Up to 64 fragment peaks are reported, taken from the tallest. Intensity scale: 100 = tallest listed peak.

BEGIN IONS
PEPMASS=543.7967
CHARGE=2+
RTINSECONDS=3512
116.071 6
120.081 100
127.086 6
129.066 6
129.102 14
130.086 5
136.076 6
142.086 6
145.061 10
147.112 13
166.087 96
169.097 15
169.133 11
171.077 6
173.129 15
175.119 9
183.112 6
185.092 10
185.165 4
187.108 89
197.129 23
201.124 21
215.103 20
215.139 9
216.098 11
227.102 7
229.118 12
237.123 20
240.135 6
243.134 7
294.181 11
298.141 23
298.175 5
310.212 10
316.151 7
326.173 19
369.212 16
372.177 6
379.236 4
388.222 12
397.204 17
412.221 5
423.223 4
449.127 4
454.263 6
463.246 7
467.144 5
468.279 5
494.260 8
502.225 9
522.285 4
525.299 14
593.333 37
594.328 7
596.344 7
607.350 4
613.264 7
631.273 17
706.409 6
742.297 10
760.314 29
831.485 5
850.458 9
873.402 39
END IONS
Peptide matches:
1. APEVPVISGAF [0.99]
Formula: C51H79N11O15 | Calculated mass: 1085.5757 Da | Mass error: +2.9 ppm | Explained intensity: 43% | Bond coverage: 8 of 10 | Source protein: Large ribosomal subunit protein mL39 (MRPL39, Q9NYK5) | Residues: 169-179 | Termini: one end was not made by the enzyme
Ion assignments: 120.081 Imm-F | 166.087 y1+ | 169.097 b2+ | 216.098 internal-SGA | 237.123 y2+ | 298.141 b3+ | 310.212 internal-PVI | 326.173 internal-PEV | 369.212 a4+ | 397.204 b4+ | 423.223 internal-PEVP | 454.263 internal-PVISG | 494.260 b5+ | 525.299 internal-PVISGA | 593.333 b6+ | 706.409 b7+ | 850.458 b9+

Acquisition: This sample is of Homo sapiens origin. Digestion was done with trypsin. Note that the data were acquired on LTQ Orbitrap with HCD fragmentation.